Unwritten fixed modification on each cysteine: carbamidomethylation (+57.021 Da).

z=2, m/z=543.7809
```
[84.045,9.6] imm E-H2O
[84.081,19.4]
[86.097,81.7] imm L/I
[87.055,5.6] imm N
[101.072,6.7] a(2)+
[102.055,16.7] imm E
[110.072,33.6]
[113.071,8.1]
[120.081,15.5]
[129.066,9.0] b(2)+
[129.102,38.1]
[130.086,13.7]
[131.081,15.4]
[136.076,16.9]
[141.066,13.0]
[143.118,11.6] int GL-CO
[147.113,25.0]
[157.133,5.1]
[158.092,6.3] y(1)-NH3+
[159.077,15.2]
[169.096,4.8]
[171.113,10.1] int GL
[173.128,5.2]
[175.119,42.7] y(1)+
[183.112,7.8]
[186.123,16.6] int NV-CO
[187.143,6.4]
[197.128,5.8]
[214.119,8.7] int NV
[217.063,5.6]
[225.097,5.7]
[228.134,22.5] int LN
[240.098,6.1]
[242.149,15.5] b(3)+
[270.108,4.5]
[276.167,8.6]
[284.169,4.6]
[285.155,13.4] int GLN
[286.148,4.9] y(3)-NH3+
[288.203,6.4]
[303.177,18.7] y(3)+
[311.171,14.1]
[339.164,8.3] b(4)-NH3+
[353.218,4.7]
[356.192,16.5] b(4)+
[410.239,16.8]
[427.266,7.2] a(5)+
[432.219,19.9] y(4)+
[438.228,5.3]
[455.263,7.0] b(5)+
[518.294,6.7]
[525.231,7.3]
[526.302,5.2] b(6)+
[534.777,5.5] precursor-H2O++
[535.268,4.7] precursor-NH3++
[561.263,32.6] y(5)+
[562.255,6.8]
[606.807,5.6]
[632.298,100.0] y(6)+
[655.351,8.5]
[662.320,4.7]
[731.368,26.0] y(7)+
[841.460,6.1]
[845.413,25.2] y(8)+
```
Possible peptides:
#1 AGLNVAEEGAR (confidence 99%)
Mods: none | Precursor error: +0.7 ppm | Backbone bonds with an ion: 8 of 10 | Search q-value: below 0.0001 | Precursor neutral mass: 1085.547 Da

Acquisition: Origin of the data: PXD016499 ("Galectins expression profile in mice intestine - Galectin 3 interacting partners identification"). Organism(s): Mus musculus. Peptides were produced with trypsin as the protease. Which fragmentation method? HCD.